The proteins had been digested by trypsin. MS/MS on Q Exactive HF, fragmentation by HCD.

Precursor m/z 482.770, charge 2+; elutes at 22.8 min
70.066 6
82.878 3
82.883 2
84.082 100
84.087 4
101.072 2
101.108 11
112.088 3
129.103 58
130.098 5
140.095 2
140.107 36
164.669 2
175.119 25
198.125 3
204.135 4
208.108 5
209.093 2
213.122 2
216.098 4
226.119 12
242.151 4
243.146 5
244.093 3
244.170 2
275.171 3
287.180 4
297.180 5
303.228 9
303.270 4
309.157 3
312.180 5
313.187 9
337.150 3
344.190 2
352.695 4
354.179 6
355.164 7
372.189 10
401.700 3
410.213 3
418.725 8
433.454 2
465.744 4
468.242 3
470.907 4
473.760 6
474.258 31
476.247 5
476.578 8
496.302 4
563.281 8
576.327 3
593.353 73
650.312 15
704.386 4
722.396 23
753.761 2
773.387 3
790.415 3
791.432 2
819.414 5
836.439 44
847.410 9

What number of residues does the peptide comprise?
7 residues.

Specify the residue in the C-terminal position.
R = arginine.

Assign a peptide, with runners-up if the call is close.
{"KNEPK(prop)HR": "fairly high"}

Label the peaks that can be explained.
70.066 immonium P | 84.082 immonium K-NH3 | 101.108 a1 | 112.088 immonium R-NH3 | 175.119 y1 | 216.098 internal NE-CO | 226.119 b2-NH3 | 243.146 b2 | 244.093 internal NE | 297.180 y4++ | 312.180 y2 | 344.190 a3 | 352.695 y5-H2O++ | 354.179 b3-H2O | 355.164 b3-NH3 | 372.189 b3 | 410.213 y6-NH3++ | 418.725 y6++ | 473.760 precursor-H2O++ | 474.258 precursor-NH3++ | 496.302 y3 | 576.327 y4-NH3 | 593.353 y4 | 704.386 y5-H2O | 722.396 y5 | 773.387 b6-NH3 | 790.415 b6 | 819.414 y6-NH3 | 836.439 y6

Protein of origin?
Small ribosomal subunit protein eS24 (RPS24, P62847), residues 84 to 90.

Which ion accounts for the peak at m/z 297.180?
m/z 297.180 is identified as y4++, representing the last 4 residues (PKHR), charge 2+.

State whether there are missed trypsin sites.
Missed cleavage count: 1; located after K1.

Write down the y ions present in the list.
y1, y2, y3, y4, y5 and y6.